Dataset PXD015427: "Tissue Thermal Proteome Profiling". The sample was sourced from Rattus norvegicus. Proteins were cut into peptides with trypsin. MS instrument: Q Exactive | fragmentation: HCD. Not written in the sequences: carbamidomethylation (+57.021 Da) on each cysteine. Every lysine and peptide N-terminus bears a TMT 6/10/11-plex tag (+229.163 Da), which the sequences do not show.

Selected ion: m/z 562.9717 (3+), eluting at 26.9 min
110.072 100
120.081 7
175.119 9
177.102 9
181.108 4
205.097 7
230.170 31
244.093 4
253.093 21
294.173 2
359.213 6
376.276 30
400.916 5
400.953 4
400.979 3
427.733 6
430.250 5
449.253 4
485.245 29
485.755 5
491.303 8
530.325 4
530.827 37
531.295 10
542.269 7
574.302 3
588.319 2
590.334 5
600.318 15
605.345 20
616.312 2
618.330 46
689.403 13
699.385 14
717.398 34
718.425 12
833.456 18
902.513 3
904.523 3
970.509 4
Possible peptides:
* EATSVHDLNDK (confident)
Modified residues: only the fixed ones | Elemental formula: C66[13C]8H121N17[15N]2O25 | Calculated monoisotopic mass: 1685.8990 Da | Error: -3.4 ppm | Backbone bonds with an ion: 10 of 10 | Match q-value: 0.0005 | Observed mass: 1685.893 Da
Fragment assignments:
110.072 immonium H
230.170 whole tag
253.093 int. HD
294.173 y3-18(2+)
359.213 b1
376.276 y1
427.733 b6(2+)
430.250 b2
485.245 b7(2+)
491.303 y2
531.295 b3
588.319 y3-17
590.334 a4
600.318 b4-18
605.345 y3
618.330 b4
689.403 a5
699.385 b5-18
717.398 b5
718.425 y4
833.456 y5
970.509 y6